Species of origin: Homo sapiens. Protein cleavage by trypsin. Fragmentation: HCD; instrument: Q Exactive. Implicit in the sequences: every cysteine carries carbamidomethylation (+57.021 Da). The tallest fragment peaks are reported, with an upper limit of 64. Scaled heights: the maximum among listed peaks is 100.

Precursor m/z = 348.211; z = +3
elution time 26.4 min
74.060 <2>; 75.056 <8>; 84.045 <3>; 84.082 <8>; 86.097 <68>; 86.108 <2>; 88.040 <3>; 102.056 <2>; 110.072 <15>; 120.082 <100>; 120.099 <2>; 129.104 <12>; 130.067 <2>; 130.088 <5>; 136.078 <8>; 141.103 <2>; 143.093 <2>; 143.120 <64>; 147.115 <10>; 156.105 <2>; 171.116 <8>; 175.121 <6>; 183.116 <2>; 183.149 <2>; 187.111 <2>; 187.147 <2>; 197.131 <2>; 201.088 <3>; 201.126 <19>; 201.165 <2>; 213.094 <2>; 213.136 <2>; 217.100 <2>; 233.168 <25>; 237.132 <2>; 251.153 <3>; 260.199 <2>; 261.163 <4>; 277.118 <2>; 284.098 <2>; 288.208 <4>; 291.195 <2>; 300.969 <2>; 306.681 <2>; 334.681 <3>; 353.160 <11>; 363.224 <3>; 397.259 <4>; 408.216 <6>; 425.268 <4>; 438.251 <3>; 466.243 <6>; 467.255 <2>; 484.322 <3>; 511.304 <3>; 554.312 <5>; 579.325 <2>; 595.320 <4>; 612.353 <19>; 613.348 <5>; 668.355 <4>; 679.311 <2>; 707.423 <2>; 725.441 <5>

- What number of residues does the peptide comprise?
  Residues: 9.

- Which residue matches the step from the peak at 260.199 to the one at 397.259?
  That is a gap of 137.060, so it matches histidine (H) (residue mass 137.059).

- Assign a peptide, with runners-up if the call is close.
  GIFLTNHIK
Assignment confidence: confident
Other candidates: none found

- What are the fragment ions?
  120.082 imm F | 86.097 imm L/I | 143.120 a2 | 233.168 internal IF-CO | 612.353 y5 | 110.072 imm H | 129.104 y1-H2O | 353.160 internal TNH | 147.115 y1 | 171.116 b2 | 84.082 imm K-NH3 | 466.243 internal LTNH | 130.088 y1-NH3 | 725.441 y6 | 261.163 internal IF | 595.320 y5-NH3 | 397.259 y3 | 363.224 y6++ | 251.153 internal HI | 511.304 y4 | 74.060 y1++ | 260.199 y2 | 306.681 y5++ | 707.423 y6-H2O

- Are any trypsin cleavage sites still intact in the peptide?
  Zero missed sites.

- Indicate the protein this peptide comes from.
  Sulfhydryl oxidase 2 (QSOX2, Q6ZRP7), residues 406 to 414.

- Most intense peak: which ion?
  m/z 120.082 is identified as imm F, representing the immonium ion of phenylalanine.

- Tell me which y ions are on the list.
  y1, y2, y3, y4, y5 and y6.